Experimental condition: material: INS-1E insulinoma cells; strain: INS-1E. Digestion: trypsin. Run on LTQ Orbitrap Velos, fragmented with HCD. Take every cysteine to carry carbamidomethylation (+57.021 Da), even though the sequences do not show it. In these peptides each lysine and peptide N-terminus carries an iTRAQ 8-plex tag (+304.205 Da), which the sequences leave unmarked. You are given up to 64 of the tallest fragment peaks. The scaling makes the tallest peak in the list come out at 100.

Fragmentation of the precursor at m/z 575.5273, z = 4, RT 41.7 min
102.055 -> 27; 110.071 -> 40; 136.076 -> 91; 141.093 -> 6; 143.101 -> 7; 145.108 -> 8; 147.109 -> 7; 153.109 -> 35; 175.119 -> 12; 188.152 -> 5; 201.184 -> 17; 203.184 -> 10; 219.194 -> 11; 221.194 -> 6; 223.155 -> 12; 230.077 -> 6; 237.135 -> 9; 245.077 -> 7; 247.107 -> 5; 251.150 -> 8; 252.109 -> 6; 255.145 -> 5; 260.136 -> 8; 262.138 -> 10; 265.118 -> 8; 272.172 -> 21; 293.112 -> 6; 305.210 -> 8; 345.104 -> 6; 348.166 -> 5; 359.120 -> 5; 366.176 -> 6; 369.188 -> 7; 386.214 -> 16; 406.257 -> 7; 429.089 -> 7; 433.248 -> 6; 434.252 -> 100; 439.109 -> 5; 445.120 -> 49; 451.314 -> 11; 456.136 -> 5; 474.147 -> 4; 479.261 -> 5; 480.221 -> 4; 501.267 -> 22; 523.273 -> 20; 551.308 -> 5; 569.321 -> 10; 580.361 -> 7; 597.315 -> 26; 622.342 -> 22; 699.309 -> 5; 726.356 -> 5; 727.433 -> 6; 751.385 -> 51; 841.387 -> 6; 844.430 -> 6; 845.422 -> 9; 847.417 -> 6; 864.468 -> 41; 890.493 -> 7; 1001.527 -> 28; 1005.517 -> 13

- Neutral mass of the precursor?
  2298.080 Da [(m/z − 1.00728) × 4].

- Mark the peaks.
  [(434.252, "b1"), (136.076, "immonium Y"), (751.385, "y6"), (864.468, "y7"), (110.071, "immonium H"), (1001.527, "y8"), (102.055, "immonium E"), (597.315, "b2"), (622.342, "y5"), (501.267, "y8^2"), (272.172, "y2"), (523.273, "y4"), (386.214, "y3"), (175.119, "y1"), (223.155, "int HI-CO"), (569.321, "a2"), (262.138, "y4^2"), (237.135, "int VH"), (265.118, "int YE-CO"), (305.210, "intact tag"), (251.150, "int HI"), (369.188, "y3-NH3"), (245.077, "int ED"), (406.257, "a1"), (366.176, "int EVH"), (230.077, "int DN"), (252.109, "int HN"), (345.104, "int DND"), (293.112, "int YE"), (841.387, "b4"), (479.261, "int EVHI"), (726.356, "b3"), (348.166, "int EVH-H2O"), (255.145, "y2-NH3"), (359.120, "int EDN"), (474.147, "int EDND"), (480.221, "int EVHN")]

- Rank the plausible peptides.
  EYEDNDEVHIEVHNPR (almost certain, 99%)

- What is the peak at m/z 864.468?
  At m/z 864.468 the ion is y7, which denotes the last 7 residues (IEVHNPR), charge 1+.